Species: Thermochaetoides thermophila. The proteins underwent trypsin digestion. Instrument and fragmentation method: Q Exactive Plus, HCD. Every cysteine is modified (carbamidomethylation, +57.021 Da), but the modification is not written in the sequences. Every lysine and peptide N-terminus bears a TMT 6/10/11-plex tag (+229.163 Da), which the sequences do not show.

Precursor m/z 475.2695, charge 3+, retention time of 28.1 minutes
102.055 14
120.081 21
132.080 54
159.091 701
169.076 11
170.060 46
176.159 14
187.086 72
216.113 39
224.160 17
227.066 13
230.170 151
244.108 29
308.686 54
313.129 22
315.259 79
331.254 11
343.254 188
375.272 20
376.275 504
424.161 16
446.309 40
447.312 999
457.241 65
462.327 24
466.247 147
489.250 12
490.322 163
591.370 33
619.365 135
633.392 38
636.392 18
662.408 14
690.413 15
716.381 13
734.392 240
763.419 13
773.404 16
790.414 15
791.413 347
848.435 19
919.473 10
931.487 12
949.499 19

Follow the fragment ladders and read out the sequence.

For precursor m/z 475.2695 and charge 3+: neutral mass 1422.787 Da.

y ions in order from the C-terminus, measured from water plus a proton (19.018):
y1 376.275: +357.257 = K(+229.16)
y2 447.312: +71.037 = A
y3 633.392: +186.080 = W
y4 690.413: +57.021 = G
From the final y ion to the full peptide (MH+): 733.38 = a gap, not read here

Reading from the N-terminal end, the b series starts at a proton (1.007):
b1 343.254: +342.247 = L/I with the terminal +229.16
b2 490.322: +147.068 = F
b3 619.365: +129.043 = E
b4 734.392: +115.027 = D
b5 791.413: +57.021 = G
Between the last b ion and the whole peptide (MH+ - H2O): 614.37 = a gap, not read here

The matched sequence, IFEDGWAK, has a theoretical mass of 1422.791 Da. The masses do not tell L from I, so that choice is not read from the ladders.

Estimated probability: 99%
Peak labels: imm E = 102.06 | imm F = 120.08 | imm W = 159.09 | int GW-CO = 216.11 | y2^2 = 224.16 | tag ion = 230.17 | int GW = 244.11 | y3-NH3^2 = 308.69 | a1 = 315.26 | b1 = 343.25 | y1 = 376.28 | y2 = 447.31 | a2 = 462.33 | b2 = 490.32 | a3 = 591.37 | b3 = 619.37 | y3 = 633.39 | y4 = 690.41 | b4-H2O = 716.38 | b4 = 734.39 | a5 = 763.42 | b5-H2O = 773.40 | b5 = 791.41